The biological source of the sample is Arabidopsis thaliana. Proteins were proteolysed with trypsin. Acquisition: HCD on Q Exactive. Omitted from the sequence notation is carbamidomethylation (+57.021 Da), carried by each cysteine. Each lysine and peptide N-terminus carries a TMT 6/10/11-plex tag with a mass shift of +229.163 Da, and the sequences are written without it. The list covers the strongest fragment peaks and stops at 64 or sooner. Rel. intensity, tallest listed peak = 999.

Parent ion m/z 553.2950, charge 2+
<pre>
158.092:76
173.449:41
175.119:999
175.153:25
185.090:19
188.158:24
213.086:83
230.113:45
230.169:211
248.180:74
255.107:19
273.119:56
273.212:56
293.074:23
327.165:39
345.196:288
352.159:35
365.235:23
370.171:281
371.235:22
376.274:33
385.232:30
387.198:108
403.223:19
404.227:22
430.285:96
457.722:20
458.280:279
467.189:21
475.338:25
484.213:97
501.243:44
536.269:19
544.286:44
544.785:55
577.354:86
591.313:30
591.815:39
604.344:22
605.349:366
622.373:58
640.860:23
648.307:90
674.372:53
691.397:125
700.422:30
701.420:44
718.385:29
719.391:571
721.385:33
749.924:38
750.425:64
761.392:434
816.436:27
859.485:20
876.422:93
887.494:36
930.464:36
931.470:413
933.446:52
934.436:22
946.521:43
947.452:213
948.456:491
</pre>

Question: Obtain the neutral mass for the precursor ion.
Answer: (m/z − 1.00728) × 2 = 1104.575 Da.

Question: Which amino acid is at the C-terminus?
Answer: Arginine (R)

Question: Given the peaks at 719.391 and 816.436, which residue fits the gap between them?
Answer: The two peaks differ by 97.045; this matches proline (P), residue mass 97.053.

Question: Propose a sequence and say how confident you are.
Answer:
* DLFNPDR - secure, 99%

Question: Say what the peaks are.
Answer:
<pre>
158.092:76 y1-17
173.449:41 ?
175.119:999 y1
175.153:25 ?
185.090:19 internal-PD-28
188.158:24 ?
213.086:83 internal-PD
230.113:45 ?
230.169:211 tag ion
248.180:74 ?
255.107:19 ?
273.119:56 y2-17
273.212:56 ?
293.074:23 ?
327.165:39 ?
345.196:288 b1
352.159:35 ?
365.235:23 ?
370.171:281 y3-17
371.235:22 ?
376.274:33 ?
385.232:30 ?
387.198:108 y3
403.223:19 ?
404.227:22 ?
430.285:96 a2
457.722:20 ?
458.280:279 b2
467.189:21 ?
475.338:25 ?
484.213:97 y4-17
501.243:44 y4
536.269:19 ?
544.286:44 p-18^2
544.785:55 p-17^2
577.354:86 a3
591.313:30 ?
591.815:39 ?
604.344:22 ?
605.349:366 b3
622.373:58 ?
640.860:23 ?
648.307:90 y5
674.372:53 ?
691.397:125 a4
700.422:30 ?
701.420:44 ?
718.385:29 ?
719.391:571 b4
721.385:33 ?
749.924:38 ?
750.425:64 ?
761.392:434 y6
816.436:27 b5
859.485:20 ?
876.422:93 ?
887.494:36 ?
930.464:36 ?
931.470:413 b6
933.446:52 ?
934.436:22 ?
946.521:43 ?
947.452:213 ?
948.456:491 ?
</pre>

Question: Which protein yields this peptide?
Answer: UDP-glucose 6-dehydrogenase 2 (UGD2, Q9LIA8), residues 167 to 173; number of other genes with the same peptide: 2.

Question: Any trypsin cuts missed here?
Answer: It has none.

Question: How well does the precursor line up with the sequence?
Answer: By calculation the m/z is 553.2956, which means an error of -1.1 ppm.